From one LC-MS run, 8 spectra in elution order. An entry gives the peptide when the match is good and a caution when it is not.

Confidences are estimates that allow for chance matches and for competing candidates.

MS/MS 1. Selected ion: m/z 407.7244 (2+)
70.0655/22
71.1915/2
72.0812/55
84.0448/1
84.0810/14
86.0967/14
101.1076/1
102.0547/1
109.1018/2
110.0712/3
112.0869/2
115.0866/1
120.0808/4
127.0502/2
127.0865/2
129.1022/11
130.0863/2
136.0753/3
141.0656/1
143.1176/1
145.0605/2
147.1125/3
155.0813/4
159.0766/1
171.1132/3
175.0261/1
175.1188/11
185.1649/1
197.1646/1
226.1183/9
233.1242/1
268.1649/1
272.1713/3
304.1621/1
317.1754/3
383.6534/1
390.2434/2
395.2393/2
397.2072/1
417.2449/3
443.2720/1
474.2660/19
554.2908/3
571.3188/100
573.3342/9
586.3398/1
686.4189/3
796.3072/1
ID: GSVPGIER
Estimated confidence: very high, 99%
Precursor mass error: -0.3 ppm
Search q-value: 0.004
Protein: Heterogeneous nuclear ribonucleoprotein M (HNRNPM, P52272)
Protein's organism: Homo sapiens
Assignments: y5 571.3188; V immonium 72.0812; P immonium 70.0655; y4 474.2660; L/I immonium 86.0967; y1 175.1188; b3-H2O 226.1183; PG internal 155.0813; y5-NH3 554.2908; GI internal 171.1132; y3 417.2449; b2-H2O 127.0502; PG-CO internal 127.0865; b2 145.0605; R-NH3 immonium 112.0869; GI-CO internal 143.1176; PGIE internal 397.2072; PGI internal 268.1649; E immonium 102.0547; y2 304.1621; E-H2O immonium 84.0448

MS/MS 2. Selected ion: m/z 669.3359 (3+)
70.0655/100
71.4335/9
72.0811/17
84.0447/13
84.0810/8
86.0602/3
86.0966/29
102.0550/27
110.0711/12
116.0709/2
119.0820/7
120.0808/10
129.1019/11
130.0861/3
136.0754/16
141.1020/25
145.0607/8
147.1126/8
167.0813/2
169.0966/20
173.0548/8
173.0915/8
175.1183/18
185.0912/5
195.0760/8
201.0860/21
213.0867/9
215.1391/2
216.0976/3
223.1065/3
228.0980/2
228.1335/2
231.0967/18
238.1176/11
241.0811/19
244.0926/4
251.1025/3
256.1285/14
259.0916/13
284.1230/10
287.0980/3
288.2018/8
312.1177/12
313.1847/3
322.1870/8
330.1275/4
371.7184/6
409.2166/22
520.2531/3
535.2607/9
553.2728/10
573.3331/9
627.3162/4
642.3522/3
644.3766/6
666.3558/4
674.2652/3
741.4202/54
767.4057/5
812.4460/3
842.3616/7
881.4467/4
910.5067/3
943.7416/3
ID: unknown

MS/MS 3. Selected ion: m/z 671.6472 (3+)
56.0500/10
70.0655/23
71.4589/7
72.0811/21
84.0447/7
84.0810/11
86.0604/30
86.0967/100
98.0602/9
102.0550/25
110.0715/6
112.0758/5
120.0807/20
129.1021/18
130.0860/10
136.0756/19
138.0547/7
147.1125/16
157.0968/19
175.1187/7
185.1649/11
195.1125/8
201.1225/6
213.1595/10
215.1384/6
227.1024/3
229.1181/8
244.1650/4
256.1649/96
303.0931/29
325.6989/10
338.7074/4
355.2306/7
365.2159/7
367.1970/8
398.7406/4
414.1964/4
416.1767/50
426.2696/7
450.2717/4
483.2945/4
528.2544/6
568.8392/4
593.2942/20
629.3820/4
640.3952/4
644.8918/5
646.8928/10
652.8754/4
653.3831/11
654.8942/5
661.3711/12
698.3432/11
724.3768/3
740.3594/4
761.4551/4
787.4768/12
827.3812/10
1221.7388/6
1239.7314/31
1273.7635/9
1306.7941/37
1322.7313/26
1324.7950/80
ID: RPLSDEELDAM(ox)FPEGYK
Estimated confidence: high, 90%
Precursor mass error: +0.0 ppm
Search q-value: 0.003
Protein: Splicing factor 3B subunit 1 (SF3B1, O75533)
Protein's organism: Homo sapiens
Assignments: L/I immonium 86.0967; E immonium 102.0550; P immonium 70.0655; y5 593.2942; F immonium 120.0807; Y immonium 136.0756; y1-H2O 129.1021; y1 147.1125; b6 698.3432; K-NH3 immonium 84.0810; b7 827.3812; y1-NH3 130.0860; y3 367.1970; E-H2O immonium 84.0447; b3-H2O(2+) 175.1187; b9(2+) 528.2544; y6 740.3594; b7(2+) 414.1964

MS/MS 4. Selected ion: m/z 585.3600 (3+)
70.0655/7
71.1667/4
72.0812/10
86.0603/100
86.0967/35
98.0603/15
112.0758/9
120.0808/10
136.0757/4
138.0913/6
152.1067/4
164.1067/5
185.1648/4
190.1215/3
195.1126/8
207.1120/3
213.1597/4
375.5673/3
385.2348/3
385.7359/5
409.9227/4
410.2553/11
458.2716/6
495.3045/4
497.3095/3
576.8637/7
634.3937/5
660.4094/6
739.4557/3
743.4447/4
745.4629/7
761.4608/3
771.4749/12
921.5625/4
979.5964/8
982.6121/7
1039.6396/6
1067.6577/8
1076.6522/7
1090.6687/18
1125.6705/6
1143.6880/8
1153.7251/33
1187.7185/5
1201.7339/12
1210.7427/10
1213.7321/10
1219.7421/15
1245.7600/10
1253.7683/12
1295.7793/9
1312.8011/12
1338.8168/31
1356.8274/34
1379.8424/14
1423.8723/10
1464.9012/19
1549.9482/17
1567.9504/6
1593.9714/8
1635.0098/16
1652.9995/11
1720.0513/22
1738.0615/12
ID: unknown

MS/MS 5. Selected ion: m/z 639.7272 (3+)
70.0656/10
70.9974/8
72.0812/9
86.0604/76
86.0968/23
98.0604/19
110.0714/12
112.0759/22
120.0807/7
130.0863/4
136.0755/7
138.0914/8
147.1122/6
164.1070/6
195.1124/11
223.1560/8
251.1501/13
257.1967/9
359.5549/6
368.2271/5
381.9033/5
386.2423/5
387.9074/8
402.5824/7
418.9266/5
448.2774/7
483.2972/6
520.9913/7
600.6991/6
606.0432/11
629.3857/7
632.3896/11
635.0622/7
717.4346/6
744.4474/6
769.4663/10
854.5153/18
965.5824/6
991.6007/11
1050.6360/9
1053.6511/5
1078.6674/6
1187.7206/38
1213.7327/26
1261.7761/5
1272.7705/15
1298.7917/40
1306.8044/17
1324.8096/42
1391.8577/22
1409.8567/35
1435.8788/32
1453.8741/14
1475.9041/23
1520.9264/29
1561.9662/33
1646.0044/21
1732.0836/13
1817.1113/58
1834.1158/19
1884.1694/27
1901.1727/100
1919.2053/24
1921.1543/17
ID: none found

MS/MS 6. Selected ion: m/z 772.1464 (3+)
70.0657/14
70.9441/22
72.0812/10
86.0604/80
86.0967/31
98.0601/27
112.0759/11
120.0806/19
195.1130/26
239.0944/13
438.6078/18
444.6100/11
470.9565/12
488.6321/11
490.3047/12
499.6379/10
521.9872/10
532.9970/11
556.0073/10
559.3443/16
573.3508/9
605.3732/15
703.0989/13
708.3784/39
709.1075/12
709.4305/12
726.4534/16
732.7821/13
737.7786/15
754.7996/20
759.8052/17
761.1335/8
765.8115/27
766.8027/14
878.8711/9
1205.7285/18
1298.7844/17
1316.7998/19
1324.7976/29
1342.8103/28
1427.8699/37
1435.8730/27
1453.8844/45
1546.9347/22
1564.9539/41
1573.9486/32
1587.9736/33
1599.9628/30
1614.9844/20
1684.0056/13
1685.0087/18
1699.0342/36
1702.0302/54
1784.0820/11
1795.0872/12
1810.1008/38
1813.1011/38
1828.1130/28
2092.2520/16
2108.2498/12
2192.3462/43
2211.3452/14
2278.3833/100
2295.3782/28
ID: LGRPIGALARGAIGGRGLPIIQR with an M+2 precursor
Estimated confidence: low, 40%
Assignments: y17-NH3 1702.0302; b17 1573.9486; L/I immonium 86.0967; b15-H2O 1342.8103; precursor-NH3(3+) 765.8115; P immonium 70.0657; b19 1784.0820

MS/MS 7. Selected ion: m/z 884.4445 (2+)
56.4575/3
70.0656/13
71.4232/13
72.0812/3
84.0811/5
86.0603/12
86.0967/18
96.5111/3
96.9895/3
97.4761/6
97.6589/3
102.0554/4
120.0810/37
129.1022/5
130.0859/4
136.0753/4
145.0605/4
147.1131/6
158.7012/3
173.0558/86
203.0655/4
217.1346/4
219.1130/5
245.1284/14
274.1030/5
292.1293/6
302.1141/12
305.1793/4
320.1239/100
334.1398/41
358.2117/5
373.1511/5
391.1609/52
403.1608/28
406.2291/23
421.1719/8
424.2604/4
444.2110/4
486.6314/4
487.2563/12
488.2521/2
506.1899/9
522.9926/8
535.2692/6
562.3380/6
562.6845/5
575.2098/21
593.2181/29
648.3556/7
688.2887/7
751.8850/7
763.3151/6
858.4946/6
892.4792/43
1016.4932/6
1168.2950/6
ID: (carb)-EFADSLGIPFLETSAK
Estimated confidence: high, 90%
Precursor mass error: +1.0 ppm
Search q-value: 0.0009
Assignments: b2 320.1239; b1 173.0558; b3 391.1609; y8 892.4792; FAD internal 334.1398; F immonium 120.0810; b5 593.2181; y4 406.2291; b5-H2O 575.2098; L/I immonium 86.0967; PF internal 245.1284; P immonium 70.0656; PFLE internal 487.2563; b2-H2O 302.1141; b4 506.1899; FADS internal 421.1719; b6-H2O 688.2887; y6 648.3556; a2 292.1293; y5 535.2692; b7 763.3151; y1 147.1131; FA internal 219.1130; IPF internal 358.2117; K-NH3 immonium 84.0811; y1-H2O 129.1022; ADS internal 274.1030; b3-H2O 373.1511; a1 145.0605; y1-NH3 130.0859; E immonium 102.0554; DS internal 203.0655; PF-CO internal 217.1346; y3 305.1793

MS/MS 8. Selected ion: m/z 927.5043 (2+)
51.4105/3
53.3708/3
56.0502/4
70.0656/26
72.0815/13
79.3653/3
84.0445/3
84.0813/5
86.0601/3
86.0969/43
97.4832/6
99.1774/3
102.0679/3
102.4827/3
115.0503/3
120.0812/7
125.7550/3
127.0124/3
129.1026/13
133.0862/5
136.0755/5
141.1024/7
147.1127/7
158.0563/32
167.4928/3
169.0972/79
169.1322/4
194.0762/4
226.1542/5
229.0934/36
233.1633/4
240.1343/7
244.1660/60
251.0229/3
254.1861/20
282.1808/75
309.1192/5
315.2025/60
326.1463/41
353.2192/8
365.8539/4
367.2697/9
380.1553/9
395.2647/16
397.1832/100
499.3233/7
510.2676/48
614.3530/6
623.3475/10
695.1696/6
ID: (carb)-NAPAIIFIDELDAIAPK
Estimated confidence: high, 90%
Precursor mass error: +0.3 ppm
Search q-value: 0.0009
Protein: Transitional endoplasmic reticulum ATPase (VCP, P55072)
Protein's organism: Homo sapiens
Assignments: b4 397.1832; AP internal 169.0972; PAI internal 282.1808; y2 244.1660; y3 315.2025; b5 510.2676; L/I immonium 86.0969; b3 326.1463; b2 229.0934; b1 158.0563; P immonium 70.0656; PAII internal 395.2647; y1-H2O 129.1026; b6 623.3475; b4-NH3 380.1553; APAI internal 353.2192; APA internal 240.1343; F immonium 120.0812; y1 147.1127; AP-CO internal 141.1024; y5 499.3233; y6 614.3530; K-NH3 immonium 84.0813; b3-NH3 309.1192; y2-H2O 226.1542; E-H2O immonium 84.0445

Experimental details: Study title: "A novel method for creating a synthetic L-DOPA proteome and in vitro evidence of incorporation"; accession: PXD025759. The sample was taken from Homo sapiens. Sample conditions: strain: SH-SY5Y; material: cell lysate tryptic digest (pooled, untreated cells); treatment: tyrosinase conversion; dose: tyrosinase:peptide 10:1. For digestion, trypsin was used. Instrument of acquisition: Q Exactive.